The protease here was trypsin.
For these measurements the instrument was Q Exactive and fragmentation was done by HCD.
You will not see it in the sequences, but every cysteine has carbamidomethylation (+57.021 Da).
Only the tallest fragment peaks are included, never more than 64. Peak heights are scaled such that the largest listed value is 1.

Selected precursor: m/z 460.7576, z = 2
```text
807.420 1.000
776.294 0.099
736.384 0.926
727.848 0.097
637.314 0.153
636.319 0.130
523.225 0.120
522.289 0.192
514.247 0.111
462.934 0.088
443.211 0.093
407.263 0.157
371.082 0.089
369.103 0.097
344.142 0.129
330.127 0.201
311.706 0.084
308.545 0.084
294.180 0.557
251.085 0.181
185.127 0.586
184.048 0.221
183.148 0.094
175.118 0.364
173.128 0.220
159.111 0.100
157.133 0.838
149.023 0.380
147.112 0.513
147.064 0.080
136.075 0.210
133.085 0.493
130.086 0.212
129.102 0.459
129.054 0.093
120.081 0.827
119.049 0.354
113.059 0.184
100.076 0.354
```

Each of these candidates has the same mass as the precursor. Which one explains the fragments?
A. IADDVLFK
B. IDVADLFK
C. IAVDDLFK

C
Matched b and y fragment ions: 7 for A, 6 for B and 9 for C.

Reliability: almost certain, 99%
Fragment ions:
- 807.420: y7
- 736.384: y6
- 157.133: a2
- 120.081: Imm-F
- 185.127: b2
- 294.180: y2
- 147.112: y1
- 129.102: y1-H2O
- 130.086: y1-NH3
- 330.127: internal VDD
- 522.289: y4
- 407.263: y3
- 637.314: y5
- 344.142: internal DDL
- 514.247: b5
- 443.211: internal VDDL